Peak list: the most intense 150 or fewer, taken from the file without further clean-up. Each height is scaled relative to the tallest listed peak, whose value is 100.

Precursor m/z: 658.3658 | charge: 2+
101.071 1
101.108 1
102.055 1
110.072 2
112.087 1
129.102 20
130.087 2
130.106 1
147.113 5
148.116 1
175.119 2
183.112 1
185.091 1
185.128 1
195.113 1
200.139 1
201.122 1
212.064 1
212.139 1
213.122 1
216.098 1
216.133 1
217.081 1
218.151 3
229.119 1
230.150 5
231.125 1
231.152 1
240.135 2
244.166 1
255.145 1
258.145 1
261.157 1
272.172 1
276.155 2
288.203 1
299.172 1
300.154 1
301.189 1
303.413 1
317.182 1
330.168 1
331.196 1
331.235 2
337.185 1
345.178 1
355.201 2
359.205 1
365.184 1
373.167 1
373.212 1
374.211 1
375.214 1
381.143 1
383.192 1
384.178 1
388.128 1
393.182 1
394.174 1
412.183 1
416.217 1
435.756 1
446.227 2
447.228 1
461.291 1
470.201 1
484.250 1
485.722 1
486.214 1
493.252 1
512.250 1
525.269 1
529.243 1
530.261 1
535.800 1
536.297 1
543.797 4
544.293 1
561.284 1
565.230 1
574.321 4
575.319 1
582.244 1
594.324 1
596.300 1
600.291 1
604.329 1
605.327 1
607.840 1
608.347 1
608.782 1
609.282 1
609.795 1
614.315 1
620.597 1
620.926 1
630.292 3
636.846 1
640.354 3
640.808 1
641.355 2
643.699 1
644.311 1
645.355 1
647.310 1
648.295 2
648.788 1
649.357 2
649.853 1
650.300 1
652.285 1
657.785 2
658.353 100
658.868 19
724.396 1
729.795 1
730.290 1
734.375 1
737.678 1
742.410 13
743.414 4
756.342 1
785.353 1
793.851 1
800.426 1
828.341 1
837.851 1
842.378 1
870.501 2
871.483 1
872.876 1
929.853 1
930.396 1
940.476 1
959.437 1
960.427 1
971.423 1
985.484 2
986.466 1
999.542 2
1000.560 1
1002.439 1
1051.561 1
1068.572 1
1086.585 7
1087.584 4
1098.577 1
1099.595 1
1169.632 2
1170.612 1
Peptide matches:
1) TKSEKPAGADLAK | 0.99
Chemical formula: C56H98N16O20
Theoretical neutral mass: 1314.7143 Da
Precursor error: +2.1 ppm
Share of listed intensity explained: 35%
From protein: Elongin-A (ELOA, Q14241)
Protein positions: 460-472
Observed mass: 1314.717 Da
Order taken from the database: G8-D10
Fragment ions:
y1: 147.113
y2: 218.151
y3: 331.235
y7: 645.355
y9: 870.501
y9^2+: 435.756
y10: 999.542
y11: 1086.585
y11^2+: 543.797
y12^2+: 607.840
b2: 230.150
b3: 317.182
b4: 446.227
b5: 574.321
b7: 742.410
b10: 985.484
b10^2+: 493.252
b11: 1098.577
b12: 1169.632
y1-H2O: 129.102
y1-NH3: 130.087
y2-H2O: 200.139
y2-NH3: 201.122
y11-H2O: 1068.572
b2-H2O: 212.139
b2-NH3: 213.122
b3-H2O: 299.172
b3-NH3: 300.154
b7-H2O: 724.396
b10-H2O^2+: 484.250
precursor-H2O^2+: 649.357
internal-LA: 185.128
internal-KS: 216.133
internal-SE: 217.081
internal-DL: 229.119
internal-EK-H2O: 240.135
internal-EK: 258.145
internal-KSE: 345.178
internal-PAGAD: 412.183
internal-PAGADL: 525.269
K immonium: 101.108
E immonium: 102.055
y1-H2O isotope: 130.106
y1 isotope: 148.116
b2 isotope: 231.152
b4 isotope: 447.228
b5 isotope: 575.319
y12^2+ isotope: 608.347
precursor-H2O^2+ isotope: 649.853
b7 isotope: 743.414
y11 isotope: 1087.584

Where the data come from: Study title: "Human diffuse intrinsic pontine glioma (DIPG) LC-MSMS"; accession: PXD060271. Species: Homo sapiens. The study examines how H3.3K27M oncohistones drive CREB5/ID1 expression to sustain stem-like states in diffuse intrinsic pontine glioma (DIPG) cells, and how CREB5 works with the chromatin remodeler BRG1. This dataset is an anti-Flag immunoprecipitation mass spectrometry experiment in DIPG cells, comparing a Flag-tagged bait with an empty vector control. Whole cell lysates pulled down with anti-Flag affinity gel; eluates run on SDS-PAGE, Coomassie-stained, all bands excised and in-gel digested; LC-MS/MS on Q Exactive HF; proteins searched against human UniProt at 1% FDR. The digest was prepared with trypsin. Instrument: Q Exactive HF (fragmentation by HCD).